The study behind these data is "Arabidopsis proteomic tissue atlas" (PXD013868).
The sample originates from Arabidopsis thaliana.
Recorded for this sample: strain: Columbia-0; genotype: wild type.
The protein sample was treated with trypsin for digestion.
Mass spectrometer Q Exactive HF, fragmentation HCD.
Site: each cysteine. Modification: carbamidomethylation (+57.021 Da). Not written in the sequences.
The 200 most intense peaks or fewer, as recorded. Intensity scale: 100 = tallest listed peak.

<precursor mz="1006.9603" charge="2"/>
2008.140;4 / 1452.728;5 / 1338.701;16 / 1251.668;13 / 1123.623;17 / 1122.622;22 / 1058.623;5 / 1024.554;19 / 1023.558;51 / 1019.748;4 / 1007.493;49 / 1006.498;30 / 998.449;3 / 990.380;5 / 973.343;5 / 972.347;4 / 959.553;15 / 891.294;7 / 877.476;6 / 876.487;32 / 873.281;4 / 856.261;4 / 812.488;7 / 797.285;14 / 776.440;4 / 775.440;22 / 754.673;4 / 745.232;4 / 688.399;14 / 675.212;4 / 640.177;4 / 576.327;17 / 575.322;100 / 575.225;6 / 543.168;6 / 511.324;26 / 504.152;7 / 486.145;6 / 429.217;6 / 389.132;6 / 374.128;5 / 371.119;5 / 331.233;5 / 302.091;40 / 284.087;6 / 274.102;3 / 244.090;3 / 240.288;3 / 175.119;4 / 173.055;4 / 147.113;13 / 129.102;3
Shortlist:
1. DGESDGNSEVFTSLPM[Oxidation]AIK (0.99)
Mods: oxidation on M16
Molecular formula: C84H133N21O34S
Calculated mass: 2011.9045 Da
Explained intensity: 74%
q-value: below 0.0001
Neutral mass: 2011.906 Da
Order taken from the database: D1-G2, E3-S4, P15-M16, A17-I18
Marked peaks: 575.322: y5; 1023.558: y9; 876.487: y8; 511.324: y5-CH4SO; 775.440: y7; 1122.622: y10; 1024.554: y9 isotope; 1123.623: y10 isotope; 576.327: y5 isotope; 1338.701: y12; 959.553: y9-CH4SO; 688.399: y6; 147.113: y1; 1251.668: y11; 812.488: y8-CH4SO; 891.294: b9; 504.152: b5; 543.168: b6-H2O; 389.132: b4; 284.087: b3-H2O; 486.145: b5-H2O; 429.217: internal LPM[Oxidation]A; 973.343: b10-NH3; 1452.728: y13; 331.233: y3; 990.380: b10; 371.119: b4-H2O; 1058.623: y10-CH4SO; 374.128: internal SDGN; 776.440: y7 isotope; 972.347: b10-H2O; 173.055: b2; 745.232: b8-NH3; 675.212: b7; 873.281: b9-H2O; 998.449: precursor-NH3++; 129.102: y1-H2O; 274.102: a3